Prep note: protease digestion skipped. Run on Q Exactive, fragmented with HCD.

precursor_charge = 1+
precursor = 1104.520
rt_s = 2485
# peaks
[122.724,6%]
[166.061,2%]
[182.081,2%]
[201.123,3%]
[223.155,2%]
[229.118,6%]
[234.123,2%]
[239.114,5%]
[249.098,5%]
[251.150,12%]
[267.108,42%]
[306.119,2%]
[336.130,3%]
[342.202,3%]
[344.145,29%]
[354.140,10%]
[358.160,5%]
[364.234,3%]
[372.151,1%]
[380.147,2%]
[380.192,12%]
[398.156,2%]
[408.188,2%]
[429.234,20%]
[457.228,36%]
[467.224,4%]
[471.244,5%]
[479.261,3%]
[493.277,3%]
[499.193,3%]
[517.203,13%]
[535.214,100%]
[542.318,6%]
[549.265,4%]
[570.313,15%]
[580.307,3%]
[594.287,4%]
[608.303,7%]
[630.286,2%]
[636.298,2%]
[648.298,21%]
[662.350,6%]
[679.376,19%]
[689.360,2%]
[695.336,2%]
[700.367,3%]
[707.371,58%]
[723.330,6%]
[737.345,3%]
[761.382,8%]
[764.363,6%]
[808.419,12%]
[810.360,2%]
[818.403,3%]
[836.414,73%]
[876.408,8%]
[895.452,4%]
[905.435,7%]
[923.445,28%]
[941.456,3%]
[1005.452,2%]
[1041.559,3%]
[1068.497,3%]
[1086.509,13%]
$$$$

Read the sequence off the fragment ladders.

With m/z 1104.520 and charge 1+, the precursor has a neutral mass of 1103.513 Da.

y ions read from the C-terminal end; the starting point is water plus a proton (19.018):
y1 182.081: +163.063 = Y
y3 398.156: +216.075 = possibly C + L/I, or D + T, or E + S
y4 535.214: +137.058 = H
y5 648.298: +113.084 = L/I
y6 761.382: +113.084 = L/I
y7 876.408: +115.026 = D
y8 1005.452: +129.044 = E
Last y ion to whole peptide (MH+): 99.07 = V

b ions: N-terminus first, starting mass one proton (1.007):
b2 229.118: +228.111 = possibly D + L/I, or E + V, or M + P
b3 344.145: +115.027 = D
b4 457.228: +113.083 = L/I
b5 570.313: +113.085 = L/I
b6 707.371: +137.058 = H
b7 836.414: +129.043 = E
b8 923.445: +87.031 = S
The whole peptide (MH+ - H2O) lies 163.06 above the last b ion, matching Y

matched_peptide = VEDIIHESY; calculated_mass = 1103.514 Da. The mass differences alone cannot distinguish L from I.

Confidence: 99%
Interpreted peaks: 182.081 -> y1 | 398.156 -> y3 | 535.214 -> y4 | 648.298 -> y5 | 761.382 -> y6 | 876.408 -> y7 | 1005.452 -> y8 | 229.118 -> b2 | 344.145 -> b3 | 457.228 -> b4 | 570.313 -> b5 | 707.371 -> b6 | 836.414 -> b7 | 923.445 -> b8 | 380.147 -> y3-H2O | 517.203 -> y4-H2O | 630.286 -> y5-H2O | 689.360 -> b6-H2O | 818.403 -> b7-H2O | 905.435 -> b8-H2O | 201.123 -> a2 | 429.234 -> a4 | 542.318 -> a5 | 679.376 -> a6 | 808.419 -> a7 | 895.452 -> a8 | 1086.509 -> prec-H2O | 223.155 -> internal IH-CO | 239.114 -> internal HE-CO | 249.098 -> internal HE-H2O | 251.150 -> internal IH | 267.108 -> internal HE | 336.130 -> internal HES-H2O | 342.202 -> internal DII | 354.140 -> internal HES | 358.160 -> internal EDI | 364.234 -> internal IIH | 380.192 -> internal IHE | 467.224 -> internal IHES | 471.244 -> internal EDII | 479.261 -> internal DIIH | 493.277 -> internal IIHE